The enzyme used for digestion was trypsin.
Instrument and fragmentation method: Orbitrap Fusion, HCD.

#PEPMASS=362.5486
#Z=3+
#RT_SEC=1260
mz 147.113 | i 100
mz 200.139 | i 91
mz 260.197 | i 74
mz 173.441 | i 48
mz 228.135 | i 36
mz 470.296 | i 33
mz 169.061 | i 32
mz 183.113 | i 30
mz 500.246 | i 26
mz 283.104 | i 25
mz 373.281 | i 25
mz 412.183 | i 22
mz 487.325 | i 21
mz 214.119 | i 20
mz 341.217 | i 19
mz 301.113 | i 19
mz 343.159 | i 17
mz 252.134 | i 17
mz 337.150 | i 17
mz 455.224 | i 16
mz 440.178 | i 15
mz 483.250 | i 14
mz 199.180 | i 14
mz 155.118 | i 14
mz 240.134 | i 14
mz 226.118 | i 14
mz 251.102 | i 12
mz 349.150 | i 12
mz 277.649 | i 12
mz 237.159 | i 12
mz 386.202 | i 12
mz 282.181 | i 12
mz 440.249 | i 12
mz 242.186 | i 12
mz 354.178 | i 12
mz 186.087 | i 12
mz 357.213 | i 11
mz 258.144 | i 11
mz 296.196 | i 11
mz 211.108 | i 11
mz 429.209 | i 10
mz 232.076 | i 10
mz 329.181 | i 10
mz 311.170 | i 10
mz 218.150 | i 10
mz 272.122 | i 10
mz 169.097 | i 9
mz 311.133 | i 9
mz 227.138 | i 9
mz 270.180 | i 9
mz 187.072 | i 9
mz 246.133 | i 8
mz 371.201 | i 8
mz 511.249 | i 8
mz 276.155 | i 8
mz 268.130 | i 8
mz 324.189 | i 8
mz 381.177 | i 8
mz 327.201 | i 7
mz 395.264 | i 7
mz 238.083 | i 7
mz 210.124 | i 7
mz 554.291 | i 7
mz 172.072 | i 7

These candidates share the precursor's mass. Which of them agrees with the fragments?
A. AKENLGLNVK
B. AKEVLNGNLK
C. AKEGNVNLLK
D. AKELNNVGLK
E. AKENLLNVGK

C, peptide AKEGNVNLLK.

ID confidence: firm
Explained peaks:
147.113  y1
183.113  b2-NH3
200.139  b2
242.186  y2-H2O
260.197  y2
283.104  int(EGN-H2O)
301.113  int(EGN)
311.170  b3-H2O
327.201  int(VNL)
329.181  b3
341.217  int(NLL)
373.281  y3
386.202  b4
429.209  int(KEGN)
470.296  y4-NH3
487.325  y4
500.246  b5